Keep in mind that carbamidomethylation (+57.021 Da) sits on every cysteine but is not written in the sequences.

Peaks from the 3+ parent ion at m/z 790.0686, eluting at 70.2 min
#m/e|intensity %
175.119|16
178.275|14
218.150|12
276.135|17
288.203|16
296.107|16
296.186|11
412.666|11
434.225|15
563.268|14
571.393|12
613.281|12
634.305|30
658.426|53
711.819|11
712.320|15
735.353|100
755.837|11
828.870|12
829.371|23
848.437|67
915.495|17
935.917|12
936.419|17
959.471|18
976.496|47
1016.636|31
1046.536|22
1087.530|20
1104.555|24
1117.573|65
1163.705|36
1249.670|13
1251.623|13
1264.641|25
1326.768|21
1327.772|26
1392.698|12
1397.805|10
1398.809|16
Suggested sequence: KPILN[Deamidated]NFSMAFQQITAETDAK - 0.50; else KPILNN[Deamidated]FSMAFQQITAETDAK - 0.45
Source protein: Cell division control protein 45 (CDC45, Q08032) | Species: Saccharomyces cerevisiae | Precursor neutral mass: 2367.184 Da
Fragment ions for the first candidate: 218.150 y2, 276.135 int(FQ), 434.225 y4, 563.268 y5, 634.305 y6, 735.353 y7, 848.437 y8, 915.495 b8, 959.471 y9-NH3, 976.496 y9, 1046.536 b9, 1087.530 y10-NH3, 1104.555 y10, 1117.573 b10, 1251.623 y11, 1264.641 b11, 1392.698 b12

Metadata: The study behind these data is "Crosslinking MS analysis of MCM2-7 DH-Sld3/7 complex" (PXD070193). The sample originates from Saccharomyces cerevisiae. Sample details: run type: fraction series; material: purified MCM2-7 double hexamer-Sld3/Sld7 protein complex; treatment: BS3 crosslinking; dose: 5 mM BS3; extract: tryptic peptides, size exclusion enriched crosslinked peptides; fraction: SEC fraction 8. The proteins underwent trypsin digestion. Data were collected on Orbitrap Fusion Lumos.